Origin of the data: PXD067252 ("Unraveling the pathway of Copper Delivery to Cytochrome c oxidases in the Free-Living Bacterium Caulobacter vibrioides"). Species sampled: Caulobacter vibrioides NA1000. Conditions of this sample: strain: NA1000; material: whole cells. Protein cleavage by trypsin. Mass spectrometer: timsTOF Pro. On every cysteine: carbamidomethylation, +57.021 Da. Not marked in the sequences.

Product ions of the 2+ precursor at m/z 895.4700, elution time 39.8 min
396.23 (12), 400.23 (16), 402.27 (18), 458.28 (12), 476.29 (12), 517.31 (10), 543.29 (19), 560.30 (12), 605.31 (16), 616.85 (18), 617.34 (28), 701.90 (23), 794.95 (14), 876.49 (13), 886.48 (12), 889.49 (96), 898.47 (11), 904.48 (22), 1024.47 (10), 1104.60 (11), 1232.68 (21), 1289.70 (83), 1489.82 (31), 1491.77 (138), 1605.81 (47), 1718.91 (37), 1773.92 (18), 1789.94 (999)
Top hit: ALNPYQDKETLDALAK
Estimated probability: 90%
Monoisotopic mass: 1788.9258 Da; Explained intensity: 72%; Backbone bonds with an ion: 5 of 15; Protein's organism: Caulobacter vibrioides; Measured neutral mass: 1788.925 Da; Cleavage: one end was not made by the enzyme; Order taken from the database: Y5-D12, A13-K16
What each peak is: {"y4": 402.27, "y13": 1491.77, "y14": 1605.81, "y15": 1718.91, "b4": 396.23, "y10-H2O^2": 543.29, "prec": 1789.94}